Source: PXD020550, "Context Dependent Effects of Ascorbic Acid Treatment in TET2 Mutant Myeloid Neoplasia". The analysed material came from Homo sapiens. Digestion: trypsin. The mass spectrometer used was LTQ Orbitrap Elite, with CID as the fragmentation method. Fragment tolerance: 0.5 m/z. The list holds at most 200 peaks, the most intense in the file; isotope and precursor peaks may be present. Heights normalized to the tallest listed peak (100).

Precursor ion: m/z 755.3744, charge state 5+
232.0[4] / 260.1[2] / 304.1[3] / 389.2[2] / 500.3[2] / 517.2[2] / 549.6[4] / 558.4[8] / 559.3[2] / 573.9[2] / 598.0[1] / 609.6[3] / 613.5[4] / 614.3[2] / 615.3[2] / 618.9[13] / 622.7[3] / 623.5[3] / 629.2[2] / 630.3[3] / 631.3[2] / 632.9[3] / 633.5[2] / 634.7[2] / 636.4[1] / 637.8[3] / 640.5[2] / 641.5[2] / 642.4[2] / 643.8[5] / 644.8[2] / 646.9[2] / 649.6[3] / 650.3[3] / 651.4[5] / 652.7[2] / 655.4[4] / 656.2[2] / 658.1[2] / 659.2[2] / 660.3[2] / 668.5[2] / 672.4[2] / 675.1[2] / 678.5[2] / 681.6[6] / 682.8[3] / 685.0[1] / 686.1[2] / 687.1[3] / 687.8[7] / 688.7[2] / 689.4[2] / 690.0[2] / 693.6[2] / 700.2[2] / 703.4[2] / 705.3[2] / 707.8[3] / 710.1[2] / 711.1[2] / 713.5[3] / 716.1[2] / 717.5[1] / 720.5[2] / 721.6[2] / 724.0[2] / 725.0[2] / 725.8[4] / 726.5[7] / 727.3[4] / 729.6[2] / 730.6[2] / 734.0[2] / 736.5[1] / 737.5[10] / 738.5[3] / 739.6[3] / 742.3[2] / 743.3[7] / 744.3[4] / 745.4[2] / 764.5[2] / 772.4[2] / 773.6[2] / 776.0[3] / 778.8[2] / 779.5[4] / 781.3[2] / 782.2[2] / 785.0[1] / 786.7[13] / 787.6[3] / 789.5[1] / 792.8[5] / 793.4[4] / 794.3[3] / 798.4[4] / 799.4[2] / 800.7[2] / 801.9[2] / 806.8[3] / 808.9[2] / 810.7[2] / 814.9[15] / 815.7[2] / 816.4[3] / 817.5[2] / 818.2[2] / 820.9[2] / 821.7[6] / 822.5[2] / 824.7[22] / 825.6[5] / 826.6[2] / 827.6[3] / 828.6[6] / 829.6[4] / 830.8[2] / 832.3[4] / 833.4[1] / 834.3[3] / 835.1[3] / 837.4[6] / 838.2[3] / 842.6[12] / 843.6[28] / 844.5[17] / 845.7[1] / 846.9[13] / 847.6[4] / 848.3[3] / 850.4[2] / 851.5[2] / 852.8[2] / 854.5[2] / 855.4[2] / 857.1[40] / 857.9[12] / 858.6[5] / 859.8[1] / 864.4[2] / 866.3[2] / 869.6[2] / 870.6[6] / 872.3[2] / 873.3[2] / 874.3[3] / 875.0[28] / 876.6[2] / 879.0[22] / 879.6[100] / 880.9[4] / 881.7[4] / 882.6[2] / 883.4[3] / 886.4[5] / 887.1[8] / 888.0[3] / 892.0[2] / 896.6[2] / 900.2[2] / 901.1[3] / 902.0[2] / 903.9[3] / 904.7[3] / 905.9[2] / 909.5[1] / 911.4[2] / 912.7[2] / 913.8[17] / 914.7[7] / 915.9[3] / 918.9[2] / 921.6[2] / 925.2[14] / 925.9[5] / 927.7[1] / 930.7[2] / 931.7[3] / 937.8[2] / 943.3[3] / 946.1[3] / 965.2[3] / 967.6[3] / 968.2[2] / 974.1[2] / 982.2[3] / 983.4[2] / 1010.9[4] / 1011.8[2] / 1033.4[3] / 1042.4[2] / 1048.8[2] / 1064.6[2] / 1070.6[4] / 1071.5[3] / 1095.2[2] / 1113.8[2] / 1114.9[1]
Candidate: C[Carbamidomethyl]VEQIIEKDEGPFYTHLGAGPNVAAIREIMEER at M+1
How sure: 0.70
Also possible: C[Carbamidomethyl]VEQIIEKDEGPFYTHLGAGPN[Deamidated]VAAIREIMEER (prob. 0.10)
Neutral mass: 3771.836 Da (M+1 peak)
Peak assignments for the leading candidate: 857.1 [y16^2]; 843.6 [y23^3]; 824.7 [y22^3]; 913.8 [y17^2]; 925.2 [y25^3]; 558.4 [b9^2]; 630.3 [b5]; 304.1 [y2]; 260.1 [b2]; 517.2 [b4]; 631.3 [b5+i]